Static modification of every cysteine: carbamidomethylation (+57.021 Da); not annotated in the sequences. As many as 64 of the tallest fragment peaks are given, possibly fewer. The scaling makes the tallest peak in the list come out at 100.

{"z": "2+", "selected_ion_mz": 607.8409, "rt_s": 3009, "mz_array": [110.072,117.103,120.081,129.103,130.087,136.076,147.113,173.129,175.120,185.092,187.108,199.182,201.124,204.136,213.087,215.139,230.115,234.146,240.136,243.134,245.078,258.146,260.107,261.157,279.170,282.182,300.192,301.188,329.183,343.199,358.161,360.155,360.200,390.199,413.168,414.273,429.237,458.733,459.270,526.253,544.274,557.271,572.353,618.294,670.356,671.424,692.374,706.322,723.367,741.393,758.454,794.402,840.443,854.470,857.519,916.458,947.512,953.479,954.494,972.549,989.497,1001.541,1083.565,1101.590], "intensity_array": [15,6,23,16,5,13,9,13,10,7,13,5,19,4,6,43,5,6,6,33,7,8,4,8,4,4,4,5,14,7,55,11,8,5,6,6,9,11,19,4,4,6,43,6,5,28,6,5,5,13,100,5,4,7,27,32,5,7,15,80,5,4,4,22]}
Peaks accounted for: 175.120 y(1) +R; 360.200 y(3) +NA; 459.270 y(4) +V; 572.353 y(5) +L; 671.424 y(6) +V; 758.454 y(7) +S; 857.519 y(8) +V; 972.549 y(9) +D; 1101.590 y(10) +E; 243.134 b(2) +IE; 358.161 b(3) +D; 526.253 b(5)-H2O; 215.139 a(2); 187.108 internal-VS; 245.078 internal-ED; 282.182 internal-SVL-H2O; 300.192 internal-SVL
Top hit: IEDVSVLVNAR
P(correct): 99%
Elemental formula: C52H91N15O18; Error: +0.5 ppm; Observed mass: 1213.667 Da

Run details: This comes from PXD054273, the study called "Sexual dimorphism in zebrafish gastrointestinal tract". The biological material was derived from Danio rerio. The peptides come from proteins digested with trypsin. Acquired on Q Exactive HF with HCD.